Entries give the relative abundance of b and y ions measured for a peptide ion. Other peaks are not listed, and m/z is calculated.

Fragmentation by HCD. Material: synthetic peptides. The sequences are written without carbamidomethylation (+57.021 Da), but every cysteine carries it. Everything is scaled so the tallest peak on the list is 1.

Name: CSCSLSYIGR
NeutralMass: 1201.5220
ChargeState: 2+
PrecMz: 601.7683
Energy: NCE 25
# mass/charge  Int.  Annotation
175.12  0.10  y1
232.14  0.36  y2
248.07  0.43  b2
345.22  0.16  y3
408.10  0.22  b3
478.24  0.12  y8^2+
495.13  0.13  b4
508.29  0.30  y4
595.32  1.00  y5
608.22  0.04  b5
708.40  0.40  y6
795.44  0.66  y7
955.47  0.77  y8
1042.50  0.18  y9

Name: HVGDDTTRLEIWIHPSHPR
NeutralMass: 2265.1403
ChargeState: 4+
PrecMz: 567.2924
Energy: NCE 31
# mass/charge  Int.  Annotation
175.12  0.08  y1
237.13  0.25  b2
272.17  0.07  y2
297.16  0.23  y5^2+
365.69  0.16  y6^2+
409.18  0.02  b4
409.23  0.04  y3
422.23  0.01  y7^2+
475.24  0.01  b12^3+
496.26  0.10  y4
498.25  0.01  b9^2+
515.27  0.01  y8^2+
524.21  0.06  b5
558.62  0.07  b14^3+
562.77  0.13  b10^2+
581.65  0.09  y14^3+
593.32  1.00  y5
619.31  0.26  b11^2+
620.00  0.05  y15^3+
677.34  0.33  y17^3+
710.37  0.19  y18^3+
712.35  0.35  b12^2+
730.37  0.16  y6
768.89  0.18  b13^2+
837.42  0.03  b14^2+
1237.62  0.05  b11
1423.70  0.01  b12
1536.78  0.01  b13

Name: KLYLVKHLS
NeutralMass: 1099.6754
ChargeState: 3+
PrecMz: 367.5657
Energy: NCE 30
# mass/charge  Int.  Annotation
106.05  0.89  y1
110.07  1.00  Imm-H
219.13  0.36  y2
242.19  0.15  b2
292.18  0.12  y5^2+
348.72  0.21  y6^2+
405.25  0.43  b3
430.26  0.59  y7^2+
441.78  0.34  b7^2+
484.29  0.97  y4
486.80  0.56  y8^2+
498.32  0.09  b8^2+
518.33  0.37  b4
583.36  0.60  y5
617.40  0.13  b5
696.44  0.57  y6
745.50  0.14  b6
859.50  0.14  y7

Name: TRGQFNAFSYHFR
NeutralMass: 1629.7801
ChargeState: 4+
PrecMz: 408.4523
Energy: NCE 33
# mass/charge  Int.  Annotation
158.09  0.17  b3^2+
175.12  0.35  y1
222.12  0.04  b4^2+
230.13  0.22  y3^2+
258.16  0.11  b2
311.66  0.11  y4^2+
315.18  0.13  b3
322.19  0.40  y2
355.17  0.32  y5^2+
428.71  0.20  y6^2+
443.24  0.82  b4
459.25  0.57  y3
464.23  0.06  y7^2+
590.30  0.19  b5
622.31  0.39  y4
687.32  0.04  y11^2+
704.35  0.07  b6
709.34  1.00  y5
856.41  0.25  y6

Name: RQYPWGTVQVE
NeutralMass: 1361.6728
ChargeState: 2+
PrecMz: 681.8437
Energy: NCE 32
# mass/charge  Int.  Annotation
148.06  0.88  y1
247.13  0.33  y2
375.19  0.09  y3
445.22  0.13  b7^2+
448.23  0.42  b3
731.36  0.36  b5
788.38  0.27  b6
889.43  0.65  b7
988.50  0.63  b8
1116.56  1.00  b9
1215.63  0.10  b10

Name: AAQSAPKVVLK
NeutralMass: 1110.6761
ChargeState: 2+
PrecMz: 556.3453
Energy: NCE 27
# mass/charge  Int.  Annotation
143.08  0.24  b2
147.11  0.33  y1
260.20  0.24  y2
271.14  0.26  b3
342.24  0.02  y6^2+
358.17  0.14  b4
359.27  0.11  y3
377.22  0.01  b8^2+
377.76  0.02  y7^2+
421.28  0.07  y8^2+
426.75  0.02  b9^2+
429.21  0.14  b5
458.33  0.04  y4
483.29  0.04  b10^2+
485.31  0.88  y9^2+
520.83  0.59  y10^2+
586.43  0.02  y5
654.36  0.01  b7
683.48  1.00  y6
753.43  0.12  b8
754.52  0.34  y7
841.55  0.99  y8
852.49  0.27  b9
965.58  0.20  b10
969.61  0.17  y9
1040.65  0.01  y10

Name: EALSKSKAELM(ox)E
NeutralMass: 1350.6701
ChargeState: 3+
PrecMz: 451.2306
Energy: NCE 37
# mass/charge  Int.  Annotation
148.06  1.00  y1
201.09  0.51  b2
295.10  0.15  y2
314.17  0.12  b3
372.72  0.05  b7^2+
408.18  0.03  y3
529.30  0.15  b5
744.43  0.49  b7
815.46  0.02  b8

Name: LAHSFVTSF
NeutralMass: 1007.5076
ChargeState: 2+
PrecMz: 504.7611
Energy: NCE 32
# mass/charge  Int.  Annotation
166.09  1.00  y1
185.13  0.02  b2
253.12  0.59  y2
322.19  0.21  b3
354.17  0.05  y3
378.71  0.02  b7^2+
409.22  0.17  b4
556.29  0.25  b5
655.36  0.30  b6
756.40  0.09  b7
843.44  0.04  b8

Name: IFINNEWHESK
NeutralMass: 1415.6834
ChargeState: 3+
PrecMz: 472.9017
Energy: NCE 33
# mass/charge  Int.  Annotation
147.11  0.18  y1
234.14  0.47  y2
250.63  0.02  y4^2+
261.16  0.80  b2
343.67  0.02  y5^2+
363.19  0.29  y3
408.19  0.02  y6^2+
465.21  0.18  y7^2+
500.25  0.70  y4
522.23  0.63  y8^2+
578.77  0.36  y9^2+
652.31  0.23  y10^2+
686.33  0.58  y5
815.37  0.28  y6
929.41  0.59  y7
1043.45  1.00  y8
1156.54  0.04  y9